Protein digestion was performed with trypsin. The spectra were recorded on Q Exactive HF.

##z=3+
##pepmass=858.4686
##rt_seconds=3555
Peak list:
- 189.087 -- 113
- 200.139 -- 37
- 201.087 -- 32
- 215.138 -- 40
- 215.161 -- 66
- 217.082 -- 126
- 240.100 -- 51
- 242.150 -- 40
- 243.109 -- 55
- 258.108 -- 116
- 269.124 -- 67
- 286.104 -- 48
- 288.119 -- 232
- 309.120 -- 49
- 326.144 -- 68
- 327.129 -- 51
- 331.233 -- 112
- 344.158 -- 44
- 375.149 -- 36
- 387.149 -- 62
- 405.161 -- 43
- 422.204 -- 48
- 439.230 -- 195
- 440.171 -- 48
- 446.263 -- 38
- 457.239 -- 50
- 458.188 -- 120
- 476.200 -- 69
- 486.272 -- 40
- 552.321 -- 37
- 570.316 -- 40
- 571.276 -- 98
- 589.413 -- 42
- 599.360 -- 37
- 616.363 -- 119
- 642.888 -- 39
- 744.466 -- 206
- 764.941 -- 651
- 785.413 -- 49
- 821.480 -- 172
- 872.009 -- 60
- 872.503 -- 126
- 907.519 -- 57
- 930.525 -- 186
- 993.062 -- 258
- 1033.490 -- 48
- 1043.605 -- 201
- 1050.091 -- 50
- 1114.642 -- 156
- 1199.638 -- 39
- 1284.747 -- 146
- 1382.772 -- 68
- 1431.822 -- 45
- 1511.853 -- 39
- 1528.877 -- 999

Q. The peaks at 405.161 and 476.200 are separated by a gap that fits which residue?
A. For a gap of 71.039, the match is alanine (A), with residue mass 71.037.

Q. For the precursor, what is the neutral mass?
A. 2572.384 Da, calculated as (m/z − 1.00728) × 3.

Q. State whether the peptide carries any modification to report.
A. No.

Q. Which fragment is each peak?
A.
189.087	b2
201.087	internal-EA
215.138	internal-TL
217.082	internal-SE
242.150	internal-ALG
243.109	internal-GNA
258.108	b3-H2O
288.119	internal-SEA
331.233	y3
344.158	internal-GNAT
375.149	internal-SSEA
387.149	b4-H2O
405.161	b4
446.263	y4
458.188	b5-H2O
476.200	b5
486.272	internal-PFGLA
571.276	b6-H2O
616.363	y6
642.888	y13^2+
744.466	y7
764.941	y15^2+
821.480	y16^2+
872.009	y17^2+
907.519	y18^2+
930.525	y9
993.062	y20^2+
1043.605	y10
1114.642	y11
1284.747	y13
1431.822	y14
1511.853	y15-NH3
1528.877	y15

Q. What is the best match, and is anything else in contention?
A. TSSEALGNATLPFGLALADKGLDALK
Conf.: confident, 99%

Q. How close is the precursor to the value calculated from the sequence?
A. +3.5 ppm, based on a calculated m/z of 858.4656.

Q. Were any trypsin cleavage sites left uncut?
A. 1 (after K20).

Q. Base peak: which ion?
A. That peak, m/z 1528.877, is y15: the last 15 residues (PFGLALADKGLDALK), charge 1+.

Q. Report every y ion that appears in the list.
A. y3, y4, y6, y7, y9, y10, y11, y13, y14, y15, y16, y17, y18 and y20.